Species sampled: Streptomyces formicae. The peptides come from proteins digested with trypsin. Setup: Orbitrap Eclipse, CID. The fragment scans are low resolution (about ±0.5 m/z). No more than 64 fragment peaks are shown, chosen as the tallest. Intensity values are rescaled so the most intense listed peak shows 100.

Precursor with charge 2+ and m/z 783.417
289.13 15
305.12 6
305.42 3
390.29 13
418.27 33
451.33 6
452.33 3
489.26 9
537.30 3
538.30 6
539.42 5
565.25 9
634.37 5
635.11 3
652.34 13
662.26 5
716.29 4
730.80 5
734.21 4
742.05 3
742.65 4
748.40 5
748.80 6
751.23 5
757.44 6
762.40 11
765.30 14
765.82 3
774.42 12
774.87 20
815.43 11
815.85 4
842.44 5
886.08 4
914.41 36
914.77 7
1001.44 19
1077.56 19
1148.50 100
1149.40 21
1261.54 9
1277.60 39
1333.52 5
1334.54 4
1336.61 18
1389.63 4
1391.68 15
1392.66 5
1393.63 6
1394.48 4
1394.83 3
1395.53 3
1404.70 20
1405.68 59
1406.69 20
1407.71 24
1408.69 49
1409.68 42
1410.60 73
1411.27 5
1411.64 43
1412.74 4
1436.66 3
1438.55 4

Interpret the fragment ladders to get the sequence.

Precursor (2+) at m/z 783.417: neutral mass 1564.819 Da.

Start at 19.018 (water plus a proton) and follow the y series from the C-terminus:
y2 289.13: +270.11 = tentatively N + R, order unknown
y4 489.26: +200.13 = tentatively A + E, or L/I + S, or T + V, order unknown
y6 751.23: +261.97 = tentatively D + F, or D + M(+15.99), or M + M, or V + Y, order unknown
y7 914.41: +163.18 = Y
y8 1001.44: +87.03 = S
y9 1148.50: +147.06 = F
Step from the final y ion to the whole peptide (MH+): 417.33 = L/I with the terminal +304.21

In the b series, reading runs from the N-terminus and begins at a proton (1.007):
b2 565.25: +564.24 = tentatively E + M, or F + L/I, or L/I + M(+15.99), or P + Y, after taking off the terminal +304.21, order unknown
b4 815.43: +250.18 = tentatively H + L/I, or S + Y, order unknown
b6 1077.56: +262.13 = tentatively D + F, or D + M(+15.99), or M + M, or V + Y, order unknown
b8 1277.60: +200.04 = tentatively A + E, or L/I + S, or T + V, order unknown
b9 1391.68: +114.08 = N
Last b ion to whole peptide (MH+, less water): 156.14 = R

Sequence with mass gaps: [TMTpro]-LFSY<gap 262.13><gap 200.04>NR. Each L may be isoleucine.

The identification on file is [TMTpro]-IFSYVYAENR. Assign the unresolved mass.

Gap 262.13 -> VY (262.132)
Gap 200.04 -> AE (200.080)
The peptide's calculated mass is 1564.821 Da.

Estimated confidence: 0.99
Marked peaks: 289.13 y2+; 390.29 a1+; 418.27 b1+ or y3+; 489.26 y4+; 537.30 a2+; 565.25 b2+; 634.37 b3-H2O+; 652.34 b3+ or y5+; 751.23 y6+; 774.42 p-H2O++; 815.43 b4+; 914.41 y7+; 1001.44 y8+; 1077.56 b6+; 1148.50 y9+; 1149.40 y9+ iso1; 1277.60 b8+; 1391.68 b9+; 1392.66 b9+ iso1